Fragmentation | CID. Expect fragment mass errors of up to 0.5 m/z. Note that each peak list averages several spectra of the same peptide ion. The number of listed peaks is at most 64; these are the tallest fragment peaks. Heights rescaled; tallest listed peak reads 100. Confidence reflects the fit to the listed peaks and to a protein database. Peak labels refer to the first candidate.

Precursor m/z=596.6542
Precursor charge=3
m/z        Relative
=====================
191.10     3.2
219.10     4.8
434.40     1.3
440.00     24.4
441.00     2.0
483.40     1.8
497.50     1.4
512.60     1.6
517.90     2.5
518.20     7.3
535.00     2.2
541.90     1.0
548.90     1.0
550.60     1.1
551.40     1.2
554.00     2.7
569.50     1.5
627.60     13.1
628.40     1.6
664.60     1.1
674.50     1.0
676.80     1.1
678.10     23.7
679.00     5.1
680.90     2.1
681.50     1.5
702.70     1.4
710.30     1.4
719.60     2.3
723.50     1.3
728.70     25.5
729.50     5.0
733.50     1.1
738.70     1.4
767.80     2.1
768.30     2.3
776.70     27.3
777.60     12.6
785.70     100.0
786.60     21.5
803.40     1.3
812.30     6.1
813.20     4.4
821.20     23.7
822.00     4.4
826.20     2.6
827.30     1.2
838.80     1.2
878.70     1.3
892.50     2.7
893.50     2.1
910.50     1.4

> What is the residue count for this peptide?
Number of residues: 15.

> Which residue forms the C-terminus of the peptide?
It is lysine (K).

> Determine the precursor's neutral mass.
1786.941 Da, found by subtracting 1.00728 from the m/z and multiplying the difference by 3.

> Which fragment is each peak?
{"440.00": "y(7)²⁺", "554.00": "y(9)²⁺ +LD", "627.60": "y(10)²⁺ +F", "678.10": "y(11)²⁺ +T", "728.70": "y(12)²⁺ +T", "785.70": "y(13)²⁺ +N", "821.20": "y(14)²⁺ +A", "219.10": "b(2) +FA", "776.70": "y(13)-H2O²⁺", "892.50": "b(8)-H2O", "191.10": "a(2)"}

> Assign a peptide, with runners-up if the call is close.
FANTTFLDARFPLFK
Confidence in the match: 99%

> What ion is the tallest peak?
The peak at m/z 785.70 is assigned to y(13)²⁺, which represents the last 13 residues (NTTFLDARFPLFK), charge 2+.

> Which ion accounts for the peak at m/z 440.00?
For m/z 440.00, the assignment is y(7)²⁺: the last 7 residues (ARFPLFK), charge 2+.

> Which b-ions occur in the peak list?
b2.

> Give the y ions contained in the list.
y7, y9, y10, y11, y12, y13 and y14.